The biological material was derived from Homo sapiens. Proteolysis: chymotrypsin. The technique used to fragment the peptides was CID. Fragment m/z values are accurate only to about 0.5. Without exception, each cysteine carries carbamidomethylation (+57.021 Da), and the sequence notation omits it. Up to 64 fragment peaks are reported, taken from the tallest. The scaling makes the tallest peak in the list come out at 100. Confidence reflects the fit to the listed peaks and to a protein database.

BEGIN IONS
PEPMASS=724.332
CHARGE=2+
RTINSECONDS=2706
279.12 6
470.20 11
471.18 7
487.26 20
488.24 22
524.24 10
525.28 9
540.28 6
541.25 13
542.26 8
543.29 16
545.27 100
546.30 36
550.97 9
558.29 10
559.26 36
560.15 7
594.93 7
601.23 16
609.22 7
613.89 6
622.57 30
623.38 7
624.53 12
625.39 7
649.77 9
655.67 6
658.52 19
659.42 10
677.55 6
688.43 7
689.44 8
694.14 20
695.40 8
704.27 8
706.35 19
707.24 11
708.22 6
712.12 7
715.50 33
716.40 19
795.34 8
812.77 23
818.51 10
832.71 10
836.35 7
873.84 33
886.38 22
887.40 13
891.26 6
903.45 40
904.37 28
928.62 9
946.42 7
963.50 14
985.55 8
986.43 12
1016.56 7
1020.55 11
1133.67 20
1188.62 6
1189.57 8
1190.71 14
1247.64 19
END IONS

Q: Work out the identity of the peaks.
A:
mz,ion
545.27,y4
658.52,y5
818.51,y6
946.42,y7
1188.62,y9
594.93,y9²⁺
903.45,b7
622.57,b10²⁺
886.38,b7-NH3
715.50,prec-H2O²⁺
546.30,y4 13C
659.42,y5 13C
887.40,b7-NH3 13C
904.37,b7 13C

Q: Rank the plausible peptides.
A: CVNQQCIPSRW - confident

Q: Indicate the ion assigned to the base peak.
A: That peak, m/z 545.27, is y4: the last 4 residues (PSRW), charge 1+.

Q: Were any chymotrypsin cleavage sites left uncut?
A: Missed cleavages: none.

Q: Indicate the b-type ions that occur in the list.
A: b7 and b10.